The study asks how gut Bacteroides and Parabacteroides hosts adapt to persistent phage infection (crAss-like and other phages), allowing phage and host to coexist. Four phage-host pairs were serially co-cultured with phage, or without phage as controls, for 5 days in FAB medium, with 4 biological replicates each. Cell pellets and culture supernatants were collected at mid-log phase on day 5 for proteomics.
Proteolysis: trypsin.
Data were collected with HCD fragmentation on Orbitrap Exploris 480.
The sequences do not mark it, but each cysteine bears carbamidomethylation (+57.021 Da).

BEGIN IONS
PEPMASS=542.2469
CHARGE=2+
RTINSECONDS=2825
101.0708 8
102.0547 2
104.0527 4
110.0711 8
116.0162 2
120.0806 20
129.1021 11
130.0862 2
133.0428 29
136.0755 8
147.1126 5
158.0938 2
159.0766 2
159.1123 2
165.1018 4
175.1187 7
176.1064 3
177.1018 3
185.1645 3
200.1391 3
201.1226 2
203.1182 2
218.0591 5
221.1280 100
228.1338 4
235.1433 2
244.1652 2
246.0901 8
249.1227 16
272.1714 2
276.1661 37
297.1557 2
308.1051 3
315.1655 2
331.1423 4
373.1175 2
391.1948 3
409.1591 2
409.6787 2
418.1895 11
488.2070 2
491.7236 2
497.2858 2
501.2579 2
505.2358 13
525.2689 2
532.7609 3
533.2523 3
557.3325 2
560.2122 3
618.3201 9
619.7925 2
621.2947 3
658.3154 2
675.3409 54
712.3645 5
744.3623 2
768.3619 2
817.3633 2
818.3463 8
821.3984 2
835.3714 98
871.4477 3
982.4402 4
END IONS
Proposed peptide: TFCGLNDTR
Posterior probability: 99%
Other candidates: none
Modifications: only the fixed ones | Calculated monoisotopic mass: 1082.4815 Da | Precursor error: -2.1 ppm | Matched intensity: 77% | Bonds covered: 8 of 8 | Observed mass: 1082.479 Da | Order taken from the database: none
What each peak is:
120.0806: immonium F
133.0428: immonium C(cam)
158.0938: y1-NH3
175.1187: y1
200.1391: int LN-CO
218.0591: int CG
221.1280: a2
228.1338: int LN
249.1227: b2
276.1661: y2
308.1051: int FC
331.1423: int CGL
391.1948: y3
409.6787: y7-NH3^2
418.1895: y7^2
488.2070: y4-NH3
491.7236: y8^2
505.2358: y4
618.3201: y5
658.3154: y6-NH3
675.3409: y6
817.3633: y7-H2O
818.3463: y7-NH3
835.3714: y7
982.4402: y8